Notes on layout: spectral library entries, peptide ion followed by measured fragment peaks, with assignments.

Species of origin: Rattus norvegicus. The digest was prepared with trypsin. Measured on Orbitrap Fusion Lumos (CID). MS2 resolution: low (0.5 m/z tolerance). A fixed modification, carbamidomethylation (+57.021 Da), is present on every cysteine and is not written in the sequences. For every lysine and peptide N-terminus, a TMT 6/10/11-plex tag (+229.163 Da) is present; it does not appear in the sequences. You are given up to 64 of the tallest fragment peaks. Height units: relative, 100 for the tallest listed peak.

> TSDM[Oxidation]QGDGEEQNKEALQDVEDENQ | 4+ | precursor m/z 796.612
```text
505.25;10.1 y4 or a3
583.91;12.7
616.23;15.4 y5-18
617.20;10.2
626.77;12.4
632.59;69.8
634.20;24.9 y5
648.71;16.9
669.84;14.3
675.70;40.8
680.22;12.7 b4
687.45;10.5
693.35;17.1
693.96;9.9
699.31;100.0
700.11;12.8
716.04;8.7
731.18;12.8
733.21;9.1 y6
737.12;68.7
765.04;9.1
769.70;14.4
773.82;13.7
779.44;40.5
780.45;14.7
783.79;18.1
787.93;15.2
808.31;10.2 b5
818.05;40.9
818.79;9.5
831.30;8.5 y7-17
835.55;15.8
842.04;13.4
845.04;27.2
848.28;13.9 y7
849.26;11.2
851.19;41.2
859.46;11.4
881.17;13.2 y13(2+)
894.04;31.3
944.73;9.4
945.53;12.9
948.42;25.9
959.31;9.9
975.36;16.9
976.41;22.5 y8
977.34;11.5 y8 isotope
980.38;10.8 b7
1007.42;14.5
1010.21;13.7
1012.87;31.2 b14(2+)
1013.63;19.2
1030.58;8.7
1048.33;38.1 b15(2+)
1049.19;13.8
1089.33;14.4 y9
1090.52;10.2 y9 isotope
1096.23;9.4
1104.95;49.0 b16(2+)
1105.75;17.2
1160.24;18.3
1161.32;12.3
1168.73;11.6 b17(2+)
1169.64;10.6
```
Conf.: almost certain, 99%